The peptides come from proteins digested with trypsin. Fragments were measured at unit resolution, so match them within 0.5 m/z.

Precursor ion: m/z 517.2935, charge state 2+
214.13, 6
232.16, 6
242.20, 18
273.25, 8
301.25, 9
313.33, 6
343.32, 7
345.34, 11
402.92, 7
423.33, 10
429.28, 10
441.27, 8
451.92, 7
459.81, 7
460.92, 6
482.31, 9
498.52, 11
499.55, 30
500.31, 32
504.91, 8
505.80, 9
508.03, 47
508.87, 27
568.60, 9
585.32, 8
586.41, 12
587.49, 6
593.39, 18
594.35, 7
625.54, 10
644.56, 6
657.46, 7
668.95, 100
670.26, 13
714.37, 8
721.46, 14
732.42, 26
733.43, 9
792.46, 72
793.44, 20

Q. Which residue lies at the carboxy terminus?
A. The residue is arginine (R).

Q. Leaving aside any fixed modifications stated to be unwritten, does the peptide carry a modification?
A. Modifications to report: none.

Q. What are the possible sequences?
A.
* LQAQGLFTR (99%)

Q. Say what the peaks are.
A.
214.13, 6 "a2"
232.16, 6 "unknown"
242.20, 18 "b2"
273.25, 8 "unknown"
301.25, 9 "unknown"
313.33, 6 "b3"
343.32, 7 "unknown"
345.34, 11 "unknown"
402.92, 7 "unknown"
423.33, 10 "y3"
429.28, 10 "unknown"
441.27, 8 "b4"
451.92, 7 "y8-H2O++"
459.81, 7 "unknown"
460.92, 6 "unknown"
482.31, 9 "unknown"
498.52, 11 "unknown"
499.55, 30 "unknown"
500.31, 32 "unknown"
504.91, 8 "unknown"
505.80, 9 "unknown"
508.03, 47 "p-H2O++"
508.87, 27 "unknown"
568.60, 9 "unknown"
585.32, 8 "unknown"
586.41, 12 "unknown"
587.49, 6 "unknown"
593.39, 18 "y5"
594.35, 7 "unknown"
625.54, 10 "unknown"
644.56, 6 "unknown"
657.46, 7 "unknown"
668.95, 100 "unknown"
670.26, 13 "unknown"
714.37, 8 "unknown"
721.46, 14 "y6"
732.42, 26 "unknown"
733.43, 9 "unknown"
792.46, 72 "y7"
793.44, 20 "y7 M+1"

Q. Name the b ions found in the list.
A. b2, b3 and b4.

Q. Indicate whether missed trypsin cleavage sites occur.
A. Zero.

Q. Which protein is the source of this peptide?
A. Uncharacterized protein (A0A8W8N6E6), residues 5 to 13; the same sequence is also encoded elsewhere (other genes: 2).